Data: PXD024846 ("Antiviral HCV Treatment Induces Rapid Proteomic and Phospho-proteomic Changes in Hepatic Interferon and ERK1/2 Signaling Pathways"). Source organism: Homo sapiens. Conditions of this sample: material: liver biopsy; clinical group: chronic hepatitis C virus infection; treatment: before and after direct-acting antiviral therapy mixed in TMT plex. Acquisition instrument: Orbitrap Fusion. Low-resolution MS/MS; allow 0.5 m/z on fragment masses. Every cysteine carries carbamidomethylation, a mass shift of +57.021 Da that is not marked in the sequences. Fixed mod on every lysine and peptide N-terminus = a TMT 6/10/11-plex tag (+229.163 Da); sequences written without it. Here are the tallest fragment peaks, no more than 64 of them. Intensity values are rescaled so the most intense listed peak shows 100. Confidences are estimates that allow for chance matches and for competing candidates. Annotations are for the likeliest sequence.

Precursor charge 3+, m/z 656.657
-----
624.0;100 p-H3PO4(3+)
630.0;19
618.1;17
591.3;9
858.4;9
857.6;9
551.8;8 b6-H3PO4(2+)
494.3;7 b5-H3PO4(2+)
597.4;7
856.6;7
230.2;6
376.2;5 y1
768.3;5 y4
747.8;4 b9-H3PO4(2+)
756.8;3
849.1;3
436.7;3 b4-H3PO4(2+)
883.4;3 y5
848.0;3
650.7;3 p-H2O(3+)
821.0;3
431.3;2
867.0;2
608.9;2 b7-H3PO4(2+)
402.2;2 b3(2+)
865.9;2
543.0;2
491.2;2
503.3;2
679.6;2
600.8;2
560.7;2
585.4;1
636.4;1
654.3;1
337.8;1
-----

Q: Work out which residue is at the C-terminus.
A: K, that is, lysine.

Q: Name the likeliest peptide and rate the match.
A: SKES[Phospho]DDNYDK (confidence 95%); or S[Phospho]KESDDNYDK (confidence 5%)
The site of the modification is ambiguous.

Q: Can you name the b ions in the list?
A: b3.

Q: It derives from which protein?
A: O-phosphoseryl-tRNA(Sec) selenium transferase (SEPSECS, Q9HD40), residues 466 to 475.